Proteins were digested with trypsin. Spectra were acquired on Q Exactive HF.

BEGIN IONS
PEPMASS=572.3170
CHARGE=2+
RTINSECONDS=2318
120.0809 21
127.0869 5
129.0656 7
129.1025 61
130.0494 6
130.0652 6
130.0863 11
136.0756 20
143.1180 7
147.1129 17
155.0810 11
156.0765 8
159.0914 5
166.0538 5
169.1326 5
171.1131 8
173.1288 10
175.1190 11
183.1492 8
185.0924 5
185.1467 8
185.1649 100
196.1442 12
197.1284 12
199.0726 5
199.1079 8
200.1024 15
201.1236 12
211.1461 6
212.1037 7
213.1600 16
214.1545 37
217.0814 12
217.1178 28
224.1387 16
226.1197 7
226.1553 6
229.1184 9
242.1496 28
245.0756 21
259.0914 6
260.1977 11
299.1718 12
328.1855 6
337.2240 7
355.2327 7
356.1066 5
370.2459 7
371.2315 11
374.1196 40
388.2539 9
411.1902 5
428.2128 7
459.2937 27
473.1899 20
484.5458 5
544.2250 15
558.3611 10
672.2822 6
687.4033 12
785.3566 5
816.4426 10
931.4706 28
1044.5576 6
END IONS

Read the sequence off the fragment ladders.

Neutral precursor mass: 1142.619 Da, from m/z 572.3170 at charge 2+.

y-ion ladder, read starting at the C-terminus, from H2O plus a proton (19.018):
y1 147.1129: +128.0951 = K
y2 260.1977: +113.0848 = L/I
y3 388.2539: +128.0562 = Q
y4 459.2937: +71.0398 = A
y5 558.3611: +99.0674 = V
y6 687.4033: +129.0422 = E
y7 816.4426: +129.0393 = E
y8 931.4706: +115.0280 = D
y9 1044.5576: +113.0870 = L/I
MH+ minus the last y ion: 99.07 = V

b series, reading in from the N-terminus, initial value a proton (1.007):
b2 213.1600: +212.1527 = tentatively L/I + V, order unknown
b3 328.1855: +115.0255 = D

So the match is VIDEEVAQIK, and its mass works out to 1142.618 Da. The steps do not tell L from I, so the letters chosen there are not shown by the ladders.

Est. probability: 99%
Matched peaks: 147.1129 -> y1; 260.1977 -> y2; 388.2539 -> y3; 459.2937 -> y4; 558.3611 -> y5; 687.4033 -> y6; 816.4426 -> y7; 931.4706 -> y8; 1044.5576 -> y9; 213.1600 -> b2; 328.1855 -> b3; 129.1025 -> y1-H2O; 130.0863 -> y1-NH3; 370.2459 -> y3-H2O; 371.2315 -> y3-NH3; 185.1649 -> a2; 299.1718 -> int VAQ; 356.1066 -> int DEE-H2O; 374.1196 -> int DEE; 428.2128 -> int EVAQ; 473.1899 -> int DEEV